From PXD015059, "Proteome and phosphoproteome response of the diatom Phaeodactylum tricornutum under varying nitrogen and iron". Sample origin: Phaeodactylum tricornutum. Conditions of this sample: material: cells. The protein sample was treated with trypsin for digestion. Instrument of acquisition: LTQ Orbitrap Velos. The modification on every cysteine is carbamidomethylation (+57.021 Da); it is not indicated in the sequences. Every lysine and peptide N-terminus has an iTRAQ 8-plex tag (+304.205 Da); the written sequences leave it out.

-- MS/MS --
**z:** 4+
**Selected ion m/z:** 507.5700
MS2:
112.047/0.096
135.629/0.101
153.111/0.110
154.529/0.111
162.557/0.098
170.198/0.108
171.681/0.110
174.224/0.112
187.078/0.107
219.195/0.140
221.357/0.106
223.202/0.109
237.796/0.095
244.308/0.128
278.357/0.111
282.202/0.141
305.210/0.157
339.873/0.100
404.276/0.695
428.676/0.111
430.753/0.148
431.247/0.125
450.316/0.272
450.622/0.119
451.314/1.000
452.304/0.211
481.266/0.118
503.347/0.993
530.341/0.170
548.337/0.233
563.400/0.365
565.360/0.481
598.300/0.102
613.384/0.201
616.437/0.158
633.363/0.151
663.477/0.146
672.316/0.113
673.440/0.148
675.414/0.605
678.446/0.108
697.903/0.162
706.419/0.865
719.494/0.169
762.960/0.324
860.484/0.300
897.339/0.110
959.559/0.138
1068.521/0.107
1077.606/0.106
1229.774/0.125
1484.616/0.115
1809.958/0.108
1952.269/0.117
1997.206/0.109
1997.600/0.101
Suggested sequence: VVLGQ[+0.9840]DKLNK (prob. 0.98)
Mods: deamidation on Q5 | Chemical formula: C70[13C]21H159N22[15N]3O25 | Theoretical neutral mass: 2026.2555 Da | Error: -2.2 ppm | Explained intensity: 51% | Bonds covered: 7 of 9
What each peak is:
y1 +K 451.314
y2 +N 565.360
y3 +L 678.446
y5²⁺ +DK 613.384
y7²⁺ +GQ[+0.9840] 706.419
y8²⁺ +L 762.960
b1 +V 404.276
b2 +V 503.347
b3 +L 616.437
b7²⁺ 675.414
y2-NH3 548.337
y7-NH3²⁺ 697.903
intact tag 305.210